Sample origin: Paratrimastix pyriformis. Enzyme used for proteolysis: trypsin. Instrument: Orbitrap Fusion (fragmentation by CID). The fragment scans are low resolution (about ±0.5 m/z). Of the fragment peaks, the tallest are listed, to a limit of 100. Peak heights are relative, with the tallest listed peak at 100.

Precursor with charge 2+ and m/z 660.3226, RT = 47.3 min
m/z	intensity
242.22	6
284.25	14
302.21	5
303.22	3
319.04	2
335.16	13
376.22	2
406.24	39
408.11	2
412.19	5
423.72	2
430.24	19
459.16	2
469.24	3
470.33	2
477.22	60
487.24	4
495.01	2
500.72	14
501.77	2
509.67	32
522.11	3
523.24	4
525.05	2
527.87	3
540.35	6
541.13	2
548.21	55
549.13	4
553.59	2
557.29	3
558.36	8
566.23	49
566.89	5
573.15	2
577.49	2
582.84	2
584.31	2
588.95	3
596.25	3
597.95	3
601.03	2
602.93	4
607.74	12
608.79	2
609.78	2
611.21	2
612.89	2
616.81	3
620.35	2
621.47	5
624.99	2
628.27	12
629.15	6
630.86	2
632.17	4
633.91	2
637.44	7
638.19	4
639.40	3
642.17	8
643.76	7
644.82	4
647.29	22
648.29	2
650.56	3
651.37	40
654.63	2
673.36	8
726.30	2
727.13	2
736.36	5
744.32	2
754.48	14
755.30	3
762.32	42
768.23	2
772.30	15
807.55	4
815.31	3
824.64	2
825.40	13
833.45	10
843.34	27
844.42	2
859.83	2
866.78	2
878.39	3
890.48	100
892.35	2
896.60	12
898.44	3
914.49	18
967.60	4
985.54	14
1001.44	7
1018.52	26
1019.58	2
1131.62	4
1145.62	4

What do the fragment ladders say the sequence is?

The 2+ precursor at m/z 660.3226 corresponds to a neutral mass of 1318.631 Da.

y ions, from the C-terminus, starting at water plus a proton (19.018):
y2 335.16: +316.14 = possibly C(+57.02) + R
y3 406.24: +71.08 = A
y4 477.22: +70.98 = A
y5 548.21: +70.99 = A
y6 647.29: +99.08 = V
y7 762.32: +115.03 = D
y8 833.45: +71.13 = A
y9 890.48: +57.03 = G
y10 1018.52: +128.04 = Q
y11 1131.62: +113.10 = L/I
Subtracting the last y ion from MH+: 188.02 = possibly G + M, or S + T

b series (read from the N-terminus; start 1.007, a proton):
b? 302.21: +301.20 = possibly D + W
b? 430.24: +128.03 = Q
b? 487.24: +57.00 = G
b? 558.36: +71.12 = A
b? 673.36: +115.00 = D
b? 772.30: +98.94 = V
b? 843.34: +71.04 = A
b? 914.49: +71.15 = A
b? 985.54: +71.05 = A
b? 1145.62: +160.08 = C(+57.02)
MH+ less water exceeds the last b ion by 156.01, corresponding to R

From these steps alone: {188.02}LQGADVAAAC[+57.0215]R. Mass does not tell L from I, so L stands for either.

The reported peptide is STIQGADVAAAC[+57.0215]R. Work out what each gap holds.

Gap 188.02 -> ST (188.080)
The peptide's calculated mass is 1318.630 Da.

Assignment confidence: 0.99
Explained peaks:
m/z 890.48: y9
m/z 477.22: y4
m/z 548.21: y5
m/z 566.23: y11++
m/z 762.32: y7
m/z 651.37: prec-H2O++
m/z 406.24: y3
m/z 509.67: y10++
m/z 843.34: b9
m/z 1018.52: y10
m/z 647.29: y6
m/z 430.24: b4
m/z 914.49: b10
m/z 772.30: b8
m/z 284.25: b3-H2O
m/z 500.72: y10-H2O++
m/z 754.48: b8-H2O
m/z 985.54: b11
m/z 825.40: b9-H2O
m/z 335.16: y2
m/z 896.60: b10-H2O
m/z 833.45: y8
m/z 558.36: b6
m/z 673.36: b7
m/z 1001.44: y10-NH3
m/z 540.35: b6-H2O
m/z 302.21: b3
m/z 412.19: b4-H2O
m/z 1145.62: b12
m/z 1131.62: y11
m/z 549.13: y5 iso1
m/z 487.24: b5
m/z 469.24: b5-H2O
m/z 1019.58: y10 iso1
m/z 844.42: b9 iso1
m/z 648.29: y6 iso1